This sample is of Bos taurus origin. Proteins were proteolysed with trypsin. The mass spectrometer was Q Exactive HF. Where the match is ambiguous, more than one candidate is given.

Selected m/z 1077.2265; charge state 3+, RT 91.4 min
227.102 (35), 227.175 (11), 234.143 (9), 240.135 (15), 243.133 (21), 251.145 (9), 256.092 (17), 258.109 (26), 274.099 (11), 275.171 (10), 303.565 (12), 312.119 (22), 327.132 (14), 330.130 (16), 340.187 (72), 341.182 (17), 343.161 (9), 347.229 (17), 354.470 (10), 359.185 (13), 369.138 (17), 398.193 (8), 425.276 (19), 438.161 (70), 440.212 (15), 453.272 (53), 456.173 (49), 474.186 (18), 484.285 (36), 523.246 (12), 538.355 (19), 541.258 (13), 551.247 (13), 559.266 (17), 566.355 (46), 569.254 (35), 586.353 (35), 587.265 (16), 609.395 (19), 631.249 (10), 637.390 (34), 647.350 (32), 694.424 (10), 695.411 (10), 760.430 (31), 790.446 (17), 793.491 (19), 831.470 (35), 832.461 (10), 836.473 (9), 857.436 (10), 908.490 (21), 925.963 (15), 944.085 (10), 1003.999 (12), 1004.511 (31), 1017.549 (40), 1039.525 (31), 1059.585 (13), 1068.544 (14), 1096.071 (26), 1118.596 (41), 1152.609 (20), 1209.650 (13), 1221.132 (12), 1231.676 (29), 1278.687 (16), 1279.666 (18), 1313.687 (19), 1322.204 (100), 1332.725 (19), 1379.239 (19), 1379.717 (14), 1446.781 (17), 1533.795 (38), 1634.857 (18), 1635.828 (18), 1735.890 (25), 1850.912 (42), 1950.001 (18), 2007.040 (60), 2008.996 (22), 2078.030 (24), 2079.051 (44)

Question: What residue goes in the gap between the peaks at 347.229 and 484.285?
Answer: The gap equals 137.056 and corresponds to histidine (H), which has a residue mass of 137.059.

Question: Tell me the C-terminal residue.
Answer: Lysine, written K.

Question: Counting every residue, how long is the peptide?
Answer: Length: 30 residues.

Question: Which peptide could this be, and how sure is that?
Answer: EAEGSLPELLLAGVDTTSNTLTWALYHLSK (99%)

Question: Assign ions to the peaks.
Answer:
227.102,internal PE
227.175,internal LL
234.143,y(2)
243.133,internal EL
258.109,internal AEG
312.119,b(3)-H2O
330.130,b(3)
340.187,internal LPE
343.161,internal AGVD
347.229,y(3)
369.138,b(4)-H2O
453.272,internal LPEL
456.173,b(5)-H2O
474.186,b(5)
484.285,y(4)
559.266,a(6)
566.355,internal PELLL
569.254,b(6)-H2O
587.265,b(6)
637.390,internal PELLLA
647.350,y(5)
760.430,y(6)
831.470,y(7)
925.963,y(16)++
1003.999,y(18)++
1017.549,y(8)
1039.525,b(10)
1096.071,y(20)++
1118.596,y(9)
1152.609,b(11)
1231.676,y(10)
1313.687,y(24)-NH3++
1322.204,y(24)++
1332.725,y(11)
1379.717,b(14)
1446.781,y(12)
1533.795,y(13)
1634.857,y(14)
1735.890,y(15)
1850.912,y(16)
1950.001,y(17)
2007.040,y(18)
2078.030,y(19)
2079.051,y(19) isotope